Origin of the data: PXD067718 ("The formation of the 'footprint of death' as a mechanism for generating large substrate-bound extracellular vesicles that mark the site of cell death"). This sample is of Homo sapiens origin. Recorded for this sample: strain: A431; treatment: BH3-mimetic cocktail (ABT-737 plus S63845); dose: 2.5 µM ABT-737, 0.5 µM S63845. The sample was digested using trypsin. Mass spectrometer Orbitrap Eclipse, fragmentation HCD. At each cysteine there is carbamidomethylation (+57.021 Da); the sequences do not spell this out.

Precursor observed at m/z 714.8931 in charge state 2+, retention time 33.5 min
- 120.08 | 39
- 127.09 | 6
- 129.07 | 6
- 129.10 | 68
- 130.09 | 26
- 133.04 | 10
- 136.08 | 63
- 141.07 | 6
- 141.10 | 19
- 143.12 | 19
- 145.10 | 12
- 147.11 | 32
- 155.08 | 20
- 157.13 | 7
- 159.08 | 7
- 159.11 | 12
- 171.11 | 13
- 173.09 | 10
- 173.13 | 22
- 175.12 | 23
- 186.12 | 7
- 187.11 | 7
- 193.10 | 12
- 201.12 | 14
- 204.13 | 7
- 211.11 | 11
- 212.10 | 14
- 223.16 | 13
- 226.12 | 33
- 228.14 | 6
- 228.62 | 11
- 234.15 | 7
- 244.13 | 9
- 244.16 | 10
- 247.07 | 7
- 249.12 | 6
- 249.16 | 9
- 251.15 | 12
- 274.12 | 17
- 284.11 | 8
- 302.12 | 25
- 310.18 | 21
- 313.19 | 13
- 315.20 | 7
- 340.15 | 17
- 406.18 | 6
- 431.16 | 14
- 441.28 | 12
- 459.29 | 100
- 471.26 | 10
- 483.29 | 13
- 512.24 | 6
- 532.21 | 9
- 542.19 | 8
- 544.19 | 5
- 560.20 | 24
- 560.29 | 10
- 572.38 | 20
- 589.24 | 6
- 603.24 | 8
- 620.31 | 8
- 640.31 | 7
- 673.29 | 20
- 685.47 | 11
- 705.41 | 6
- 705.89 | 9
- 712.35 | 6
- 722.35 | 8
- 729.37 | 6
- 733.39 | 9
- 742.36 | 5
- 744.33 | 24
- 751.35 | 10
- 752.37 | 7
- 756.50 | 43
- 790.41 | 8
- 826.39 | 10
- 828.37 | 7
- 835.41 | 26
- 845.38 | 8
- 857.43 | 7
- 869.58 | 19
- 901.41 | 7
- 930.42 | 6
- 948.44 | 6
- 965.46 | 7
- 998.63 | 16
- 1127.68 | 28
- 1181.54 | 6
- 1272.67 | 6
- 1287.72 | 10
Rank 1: (ac)-VCEEIAIIPSKK (probable)
Chemical formula: C63H109N15O20S; Mass error: +1.6 ppm
Fragment assignments:
* 129.10 = y1-H2O
* 130.09 = y1-NH3
* 133.04 = imm(C(cam))
* 147.11 = y1
* 274.12 = a2
* 284.11 = b2-H2O
* 302.12 = b2
* 313.19 = internal PSK
* 431.16 = b3
* 441.28 = y4-H2O
* 459.29 = y4
* 532.21 = a4
* 542.19 = b4-H2O
* 560.20 = b4
* 572.38 = y5
* 673.29 = b5
* 685.47 = y6
* 705.89 = prec-H2O 2+
* 744.33 = b6
* 756.50 = y7
* 869.58 = y8
* 998.63 = y9
* 1127.68 = y10